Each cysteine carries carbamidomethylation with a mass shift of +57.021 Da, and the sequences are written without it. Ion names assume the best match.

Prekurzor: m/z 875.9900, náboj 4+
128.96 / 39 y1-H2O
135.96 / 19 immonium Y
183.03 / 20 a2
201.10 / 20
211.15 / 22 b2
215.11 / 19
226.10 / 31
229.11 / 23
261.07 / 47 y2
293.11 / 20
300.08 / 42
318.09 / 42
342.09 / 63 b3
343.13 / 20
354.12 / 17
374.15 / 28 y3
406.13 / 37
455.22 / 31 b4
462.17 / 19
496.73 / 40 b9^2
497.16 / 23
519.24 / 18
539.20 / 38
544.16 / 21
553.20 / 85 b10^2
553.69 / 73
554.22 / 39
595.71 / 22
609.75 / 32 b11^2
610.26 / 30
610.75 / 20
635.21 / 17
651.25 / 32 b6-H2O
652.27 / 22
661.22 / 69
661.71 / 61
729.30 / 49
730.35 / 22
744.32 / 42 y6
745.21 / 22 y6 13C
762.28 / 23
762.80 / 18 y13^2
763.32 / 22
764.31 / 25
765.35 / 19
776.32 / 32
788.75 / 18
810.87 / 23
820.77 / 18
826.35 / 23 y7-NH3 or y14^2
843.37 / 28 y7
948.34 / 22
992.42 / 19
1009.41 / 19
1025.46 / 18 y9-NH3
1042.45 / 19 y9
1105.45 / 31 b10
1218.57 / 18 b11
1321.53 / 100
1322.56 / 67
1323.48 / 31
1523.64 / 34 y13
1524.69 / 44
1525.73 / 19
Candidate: LPMLLTANHNIILYEIKPQQQQAVEQILNK (fairly confident)
Modified residues: none | Molecular formula: C158H262N42O45S | Precursor error: +2.4 ppm | Protein match: Sulfite reductase [ferredoxin] (Tery_3544, Q10YP3) | Taxon: Trichodesmium erythraeum | Measured neutral mass: 3499.931 Da

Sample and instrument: Sample species: Trichodesmium erythraeum IMS101. Recorded for this sample: strain: IMS101. The protease here was trypsin. Acquired on Orbitrap Fusion. Fragment tolerance: 0.5 m/z.